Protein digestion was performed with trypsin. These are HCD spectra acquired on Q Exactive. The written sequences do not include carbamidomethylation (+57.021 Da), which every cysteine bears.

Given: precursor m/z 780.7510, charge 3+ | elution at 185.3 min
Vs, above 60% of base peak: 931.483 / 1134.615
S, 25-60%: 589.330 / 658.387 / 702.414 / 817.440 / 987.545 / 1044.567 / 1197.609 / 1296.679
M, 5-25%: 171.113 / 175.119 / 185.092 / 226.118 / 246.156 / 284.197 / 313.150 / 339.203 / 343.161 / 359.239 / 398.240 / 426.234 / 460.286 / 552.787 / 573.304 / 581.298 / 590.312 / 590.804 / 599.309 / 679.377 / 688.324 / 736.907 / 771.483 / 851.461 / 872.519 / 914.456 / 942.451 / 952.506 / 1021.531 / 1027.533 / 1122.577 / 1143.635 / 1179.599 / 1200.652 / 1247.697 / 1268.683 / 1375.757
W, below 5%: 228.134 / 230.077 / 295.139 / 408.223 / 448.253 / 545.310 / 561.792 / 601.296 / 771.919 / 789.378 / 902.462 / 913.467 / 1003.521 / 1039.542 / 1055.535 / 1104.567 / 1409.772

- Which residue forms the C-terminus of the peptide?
  Arginine, symbol R.

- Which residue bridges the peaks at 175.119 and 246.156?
  The residue mass of alanine (A) is 71.037, which matches the gap of 71.037.

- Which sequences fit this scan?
  AVILTHSETSTGVINDLETIAR
Reliability: 99%

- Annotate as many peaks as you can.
  175.119 (y1) | 246.156 (y2) | 359.239 (y3) | 460.286 (y4) | 589.330 (y5) | 702.414 (y6) | 817.440 (y7) | 931.483 (y8) | 1044.567 (y9) | 1143.635 (y10) | 1200.652 (y11) | 171.113 (b2) | 284.197 (b3) | 851.461 (b8) | 426.234 (b8 2+) | 952.506 (b9) | 1039.542 (b10) | 1197.609 (b12) | 599.309 (b12 2+) | 1296.679 (b13) | 1409.772 (b14) | 913.467 (y8-H2O) | 914.456 (y8-NH3) | 1027.533 (y9-NH3) | 1021.531 (b10-H2O) | 1122.577 (b11-H2O) | 561.792 (b11-H2O 2+) | 1179.599 (b12-H2O) | 1268.683 (a13) | 228.134 (int(IN)) | 230.077 (int(ND)) | 343.161 (int(IND))

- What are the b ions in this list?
  b2, b3, b8, b9, b10, b12, b13 and b14.